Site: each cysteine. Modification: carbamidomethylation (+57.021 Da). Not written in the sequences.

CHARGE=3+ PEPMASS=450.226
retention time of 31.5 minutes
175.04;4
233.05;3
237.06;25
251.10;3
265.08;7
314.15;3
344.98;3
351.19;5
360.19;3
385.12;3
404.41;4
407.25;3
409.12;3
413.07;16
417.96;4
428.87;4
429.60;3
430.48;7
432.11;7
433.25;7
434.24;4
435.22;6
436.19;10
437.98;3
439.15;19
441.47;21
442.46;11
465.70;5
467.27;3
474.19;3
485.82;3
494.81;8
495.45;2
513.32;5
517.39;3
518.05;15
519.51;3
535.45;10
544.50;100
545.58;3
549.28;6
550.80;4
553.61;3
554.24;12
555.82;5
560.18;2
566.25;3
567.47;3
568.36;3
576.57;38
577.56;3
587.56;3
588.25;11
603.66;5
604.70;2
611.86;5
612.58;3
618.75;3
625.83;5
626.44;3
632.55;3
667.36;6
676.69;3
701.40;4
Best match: QNAATM[+15.9949]DGALGKR
Probability: 0.99
Formula: C53H93N19O20S | Calculated mass: 1347.6565 Da | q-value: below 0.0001 | Residues the ladder does not order: Q1-N2, T5-G8, G11-K12
Ions assigned: 175.04 y1, 360.19 y3, 237.06 y4^2, 544.50 y5, 518.05 y10^2, 554.24 y11^2, 314.15 b3, 385.12 b4, 439.15 b9^2, 588.25 b12^2, 545.58 y5 13C

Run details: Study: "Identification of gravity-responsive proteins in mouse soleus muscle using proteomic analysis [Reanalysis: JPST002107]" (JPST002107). The origin of the sample is Mus musculus. Recorded for this sample: strain: C57BL/6J; material: soleus muscle; treatment: hypergravity. enzyme=trypsin. Source instrument: LTQ Orbitrap Elite. Fragment masses are of low resolution, good to about 0.5 m/z.